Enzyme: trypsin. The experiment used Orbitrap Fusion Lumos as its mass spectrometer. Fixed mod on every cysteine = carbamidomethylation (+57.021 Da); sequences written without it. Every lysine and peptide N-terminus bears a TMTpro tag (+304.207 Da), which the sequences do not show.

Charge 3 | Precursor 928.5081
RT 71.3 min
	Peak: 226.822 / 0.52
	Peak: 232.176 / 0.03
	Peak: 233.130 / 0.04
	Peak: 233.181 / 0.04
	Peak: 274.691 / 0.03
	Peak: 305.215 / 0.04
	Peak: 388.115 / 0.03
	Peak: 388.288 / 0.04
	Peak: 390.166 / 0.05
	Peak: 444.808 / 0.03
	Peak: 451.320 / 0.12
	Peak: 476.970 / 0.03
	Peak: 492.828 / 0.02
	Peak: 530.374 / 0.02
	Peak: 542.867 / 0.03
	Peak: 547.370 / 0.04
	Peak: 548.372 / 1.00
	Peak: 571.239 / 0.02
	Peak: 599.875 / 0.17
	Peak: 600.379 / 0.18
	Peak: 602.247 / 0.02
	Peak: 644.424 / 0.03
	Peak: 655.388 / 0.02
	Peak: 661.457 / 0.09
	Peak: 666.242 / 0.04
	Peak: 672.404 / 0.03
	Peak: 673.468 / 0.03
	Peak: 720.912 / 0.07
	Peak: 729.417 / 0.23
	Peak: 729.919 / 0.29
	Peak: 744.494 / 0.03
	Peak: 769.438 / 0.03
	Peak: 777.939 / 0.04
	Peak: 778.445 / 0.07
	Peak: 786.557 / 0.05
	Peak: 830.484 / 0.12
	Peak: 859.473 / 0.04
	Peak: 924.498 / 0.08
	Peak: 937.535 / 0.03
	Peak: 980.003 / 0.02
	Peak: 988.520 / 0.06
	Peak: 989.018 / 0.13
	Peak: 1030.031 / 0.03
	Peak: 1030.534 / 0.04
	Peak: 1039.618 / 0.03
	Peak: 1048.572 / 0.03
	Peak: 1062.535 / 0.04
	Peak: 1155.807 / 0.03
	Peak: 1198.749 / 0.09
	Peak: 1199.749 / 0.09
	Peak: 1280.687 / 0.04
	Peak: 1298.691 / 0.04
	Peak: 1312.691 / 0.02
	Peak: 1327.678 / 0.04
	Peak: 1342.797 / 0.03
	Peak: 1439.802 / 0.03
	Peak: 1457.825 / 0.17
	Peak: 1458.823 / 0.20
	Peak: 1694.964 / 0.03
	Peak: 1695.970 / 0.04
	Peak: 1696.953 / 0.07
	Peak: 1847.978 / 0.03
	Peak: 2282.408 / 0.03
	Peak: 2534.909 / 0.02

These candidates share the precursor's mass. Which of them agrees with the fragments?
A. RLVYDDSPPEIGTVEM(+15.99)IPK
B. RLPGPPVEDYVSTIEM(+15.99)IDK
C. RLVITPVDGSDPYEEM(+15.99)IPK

C = RLVITPVDGSDPYEEM(+15.99)IPK. b and y ions matched in the spectrum: 8 for A, 2 for B and 16 for C.

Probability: 0.99
Fragment annotation:
- y(2) 2+, 274.691
- tag ion, 305.215
- int PYE, 390.166
- y(1), 451.320
- b(6) 2+, 492.828
- y(2), 548.372
- int PVDGSD, 571.239
- b(8) 2+, 599.875
- b(8) 2+ isotope, 600.379
- y(3)-NH3, 644.424
- y(3), 661.457
- int PYEEM(+15.99), 666.242
- b(3), 673.468
- b(11)-NH3 2+, 720.912
- b(11) 2+, 729.417
- b(11) 2+ isotope, 729.919
- y(4)-CH4SO, 744.494
- b(12)-NH3 2+, 769.438
- b(12) 2+, 777.939
- b(4), 786.557
- b(13) 2+, 859.473
- y(5), 937.535
- b(15)-NH3 2+, 980.003
- b(15) 2+, 988.520
- b(15) 2+ isotope, 989.018
- y(6)-H2O, 1048.572
- b(8), 1198.749
- b(8) isotope, 1199.749
- b(10), 1342.797
- b(11)-H2O, 1439.802
- b(11), 1457.825
- b(11) isotope, 1458.823